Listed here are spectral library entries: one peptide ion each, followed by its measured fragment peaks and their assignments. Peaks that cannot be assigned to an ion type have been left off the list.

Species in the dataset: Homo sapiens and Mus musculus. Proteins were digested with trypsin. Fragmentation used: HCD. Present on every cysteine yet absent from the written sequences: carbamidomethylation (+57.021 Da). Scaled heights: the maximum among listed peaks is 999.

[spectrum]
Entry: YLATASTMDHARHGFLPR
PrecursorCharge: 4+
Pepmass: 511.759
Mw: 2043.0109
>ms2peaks
131.0811/84 <int. AS-CO>
136.0755/999 <immonium Y>
141.0663/39 <int. AS-H2O>
145.0969/251 <int. AT-CO>
155.0813/117 <int. AT-H2O>
157.1335/45 <int. LA-CO>
159.0761/106 <int. AS>
173.0919/191 <int. AT>
175.1199/20 <y1>
185.1284/48 <int. LA>
249.1595/507 <a2>
255.1443/20 <y2-NH3>
277.1547/138 <b2>
348.1916/19 <b3>
364.2050/28 <y9+++>
441.7589/21 <y7++>
477.2724/33 <y8++>
479.9109/35 <y12+++>
508.9210/95 <y13+++>
532.5996/92 <y14+++>
545.8035/260 <y9++>
566.2796/79 <y15+++>
566.6188/92 <y15+++ 13C>
589.3467/25 <y5>
589.9630/57 <y16+++>
603.3190/104 <y10++>
668.8385/140 <y11++>
719.3628/197 <y12++>
726.4036/29 <y6>
753.8694/42 <y13-H2O++>
754.3712/62 <y13-NH3++>
762.8768/502 <y13++>
789.3873/56 <y14-H2O++>
789.8878/69 <y14-NH3++>
798.3958/436 <y14++>
840.4092/23 <y15-NH3++>
848.9213/136 <y15++>
884.4358/33 <y16++>
Confidence in the match: 99%

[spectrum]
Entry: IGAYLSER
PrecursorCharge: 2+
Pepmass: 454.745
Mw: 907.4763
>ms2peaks
112.0871/38 <immonium R-NH3>
129.0658/53 <int. GA>
136.0755/333 <immonium Y>
143.1177/76 <a2>
171.1125/301 <b2>
173.1290/49 <int. LS-CO>
175.1188/180 <y1>
183.1127/22 <int. LS-H2O>
201.1235/31 <int. LS>
207.1127/61 <int. AY-CO>
235.1063/23 <int. AY>
242.1494/121 <b3>
292.1280/45 <int. GAY>
304.1623/34 <y2>
374.1665/27 <y3-NH3>
391.1933/135 <y3>
504.2773/224 <y4>
650.3202/24 <y5-NH3>
667.3401/257 <y5>
738.3769/261 <y6>
795.3984/999 <y7>
Confidence in the match: 99%